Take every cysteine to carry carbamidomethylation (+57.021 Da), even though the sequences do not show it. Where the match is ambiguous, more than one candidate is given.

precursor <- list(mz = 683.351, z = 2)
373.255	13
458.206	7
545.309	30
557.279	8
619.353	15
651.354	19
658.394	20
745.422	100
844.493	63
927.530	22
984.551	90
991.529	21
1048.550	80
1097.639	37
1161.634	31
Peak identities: y3 (373.255) | y5 (545.309) | y6 (658.394) | y7 (745.422) | y8 (844.493) | y9 (991.529) | y10 (1048.550) | y11 (1161.634) | y9-CH4SO (927.530) | y10-CH4SO (984.551) | y11-CH4SO (1097.639) | b5-CH4SO (458.206) | b6-CH4SO (557.279) | p-CH4SO²⁺ (651.354)
Possible sequences:
1. GM(ox)IGM(ox)VSIGDVVR 0.99
Molecular formula: C56H100N16O19S2
Calculated monoisotopic mass: 1364.6792 Da
Cleavages seen: 8 of 12
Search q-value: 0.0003
Residues whose order the peaks leave open: G1-M2, G9-D10, V11-R13

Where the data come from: This one is from Arabidopsis thaliana. Conditions of this sample: strain: Col-0; time: 2.5 weeks growth; medium: soil, 16 hour photoperiod. The proteins had been digested by trypsin. Instrument: Q Exactive.